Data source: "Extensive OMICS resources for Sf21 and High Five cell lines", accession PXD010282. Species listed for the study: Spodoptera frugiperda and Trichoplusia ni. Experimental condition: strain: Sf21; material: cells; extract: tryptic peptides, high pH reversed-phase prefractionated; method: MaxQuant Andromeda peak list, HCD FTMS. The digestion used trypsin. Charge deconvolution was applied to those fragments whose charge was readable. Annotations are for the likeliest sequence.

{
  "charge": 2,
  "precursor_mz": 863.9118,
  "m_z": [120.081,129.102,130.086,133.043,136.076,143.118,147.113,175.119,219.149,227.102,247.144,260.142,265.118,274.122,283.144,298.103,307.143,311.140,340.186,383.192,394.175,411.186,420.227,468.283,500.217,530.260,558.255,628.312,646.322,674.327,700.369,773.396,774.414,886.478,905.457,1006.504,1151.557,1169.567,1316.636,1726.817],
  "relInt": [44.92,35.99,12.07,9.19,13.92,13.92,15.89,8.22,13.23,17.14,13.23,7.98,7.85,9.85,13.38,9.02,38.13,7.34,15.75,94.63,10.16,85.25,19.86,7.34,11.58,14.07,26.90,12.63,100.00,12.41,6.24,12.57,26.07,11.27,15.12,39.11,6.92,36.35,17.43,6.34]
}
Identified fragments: {"147.113": "y1 +K", "307.143": "y2 +C(cam)", "420.227": "y3 +L", "646.322": "y5 +PE", "774.414": "y6 +K", "905.457": "y7 +M", "1006.504": "y8 +T", "1169.567": "y9 +Y", "1316.636": "y10 +F", "298.103": "b3 +(pyro)-QEG", "411.186": "b4 +L", "558.255": "b5 +F", "129.102": "y1-H2O", "130.086": "y1-NH3", "628.312": "y5-H2O", "1151.557": "y9-H2O", "383.192": "a4", "530.260": "a5", "1726.817": "p", "227.102": "internal PE", "260.142": "internal MK", "265.118": "internal YT", "274.122": "internal LC(cam)", "283.144": "internal FY-CO", "311.140": "internal FY", "340.186": "internal PEL", "468.283": "internal KPEL", "500.217": "internal PELC(cam)", "120.081": "immonium F", "133.043": "immonium C(cam)", "136.076": "immonium Y"}
Rank 1: (pyro)-QEGLFYTMKPELC(cam)K (99%)
Modifications: cyclisation to pyroglutamate on the N-terminus and carbamidomethylation on C13
Theoretical neutral mass: 1725.8106 Da
Precursor error: -0.9 ppm
Share of listed intensity explained: 88%
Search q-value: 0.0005
Observed mass: 1725.809 Da